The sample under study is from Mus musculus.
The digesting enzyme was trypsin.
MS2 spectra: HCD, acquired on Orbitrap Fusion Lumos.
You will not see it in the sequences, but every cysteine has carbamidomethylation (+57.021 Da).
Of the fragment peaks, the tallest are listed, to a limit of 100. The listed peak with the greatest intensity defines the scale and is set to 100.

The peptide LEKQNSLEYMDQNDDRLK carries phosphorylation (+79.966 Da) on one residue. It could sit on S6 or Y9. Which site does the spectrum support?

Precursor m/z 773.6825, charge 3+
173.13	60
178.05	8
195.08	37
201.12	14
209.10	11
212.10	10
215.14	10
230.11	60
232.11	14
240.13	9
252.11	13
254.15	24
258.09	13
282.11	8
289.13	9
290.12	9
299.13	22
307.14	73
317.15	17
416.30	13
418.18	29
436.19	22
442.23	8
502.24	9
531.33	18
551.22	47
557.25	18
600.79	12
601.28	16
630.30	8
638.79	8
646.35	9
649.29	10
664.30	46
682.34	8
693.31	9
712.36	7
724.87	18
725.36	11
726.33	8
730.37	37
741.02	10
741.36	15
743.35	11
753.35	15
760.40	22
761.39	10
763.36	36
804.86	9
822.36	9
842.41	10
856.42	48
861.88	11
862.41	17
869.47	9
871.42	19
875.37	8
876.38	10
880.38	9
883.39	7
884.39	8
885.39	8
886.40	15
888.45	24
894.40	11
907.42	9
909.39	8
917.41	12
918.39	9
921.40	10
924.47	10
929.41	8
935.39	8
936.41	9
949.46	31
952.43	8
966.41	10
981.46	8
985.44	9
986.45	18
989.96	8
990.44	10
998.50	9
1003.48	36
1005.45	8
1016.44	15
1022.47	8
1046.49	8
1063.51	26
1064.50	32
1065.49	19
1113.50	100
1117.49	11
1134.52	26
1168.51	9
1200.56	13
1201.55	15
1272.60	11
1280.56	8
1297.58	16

The modification lies on S6, hence LEKQNS(ph)LEYMDQNDDRLK. Supporting ion data: y10(2+) at 649.29 and y10 at 1297.58. Fit: S6, not Y9.

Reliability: 0.99
Matched peaks:
215.14  a2
416.30  y3
502.24  y8(2+)
531.33  y4
646.35  y5
649.29  y10(2+)
741.02  precursor-H3PO4(3+)
760.40  y6
861.88  y14-H3PO4(2+)
876.38  b7-NH3
888.45  y7
924.47  b8-H3PO4
986.45  y8-NH3
989.96  y16-H3PO4(2+)
1003.48  y8
1117.49  y9-NH3
1134.52  y9
1280.56  y10-NH3
1297.58  y10